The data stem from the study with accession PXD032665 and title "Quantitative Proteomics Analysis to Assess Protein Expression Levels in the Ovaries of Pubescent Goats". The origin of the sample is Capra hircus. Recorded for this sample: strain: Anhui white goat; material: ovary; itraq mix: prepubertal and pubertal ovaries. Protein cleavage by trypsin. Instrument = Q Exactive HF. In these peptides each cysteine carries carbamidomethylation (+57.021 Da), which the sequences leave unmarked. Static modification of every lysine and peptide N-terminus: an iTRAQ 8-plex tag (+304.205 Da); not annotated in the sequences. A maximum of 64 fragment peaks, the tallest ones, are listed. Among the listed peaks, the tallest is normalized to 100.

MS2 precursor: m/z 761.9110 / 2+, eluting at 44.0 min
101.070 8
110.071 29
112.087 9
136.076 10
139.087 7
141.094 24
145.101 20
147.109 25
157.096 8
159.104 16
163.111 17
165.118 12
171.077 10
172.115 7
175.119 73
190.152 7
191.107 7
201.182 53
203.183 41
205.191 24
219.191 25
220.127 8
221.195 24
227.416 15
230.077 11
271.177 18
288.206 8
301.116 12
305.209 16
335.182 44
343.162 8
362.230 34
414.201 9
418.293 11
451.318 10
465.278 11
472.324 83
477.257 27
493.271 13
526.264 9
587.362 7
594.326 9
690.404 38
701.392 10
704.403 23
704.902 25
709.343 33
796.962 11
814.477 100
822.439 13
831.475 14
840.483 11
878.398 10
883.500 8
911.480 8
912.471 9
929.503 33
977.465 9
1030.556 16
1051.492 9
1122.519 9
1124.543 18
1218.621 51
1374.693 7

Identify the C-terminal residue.
Residue: arginine (R).

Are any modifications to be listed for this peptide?
Yes, as follows: deamidation on N4.

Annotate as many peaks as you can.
[(112.09, "immonium R-NH3"), (175.12, "y1"), (230.08, "int. ND"), (271.18, "y2-NH3"), (288.21, "y2"), (301.12, "int. NDA"), (343.16, "int. N[Deamidated]IN"), (362.23, "b1"), (414.20, "int. INDA"), (465.28, "a2"), (472.32, "y4"), (493.27, "b2"), (587.36, "y5"), (594.33, "b3"), (701.39, "y6"), (709.34, "b4"), (814.48, "y7"), (822.44, "b5"), (911.48, "y8-H2O"), (912.47, "y8-NH3"), (929.50, "y8"), (1030.56, "y9"), (1051.49, "b7"), (1122.52, "b8"), (1218.62, "b9-NH3")]

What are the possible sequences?
GMTN[Deamidated]INDALLR
Assignment confidence: 0.99
Other contenders: none

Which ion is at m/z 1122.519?
m/z 1122.519 represents b8, namely the first 8 residues (GMTNINDA), charge 1+.

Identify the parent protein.
Inter-alpha-trypsin inhibitor heavy chain H3 (ITIH3, A0A452FZW8), residues 357 to 367 (shared; other genes: 10).

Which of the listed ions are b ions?
b1, b2, b3, b4, b5, b7 and b8.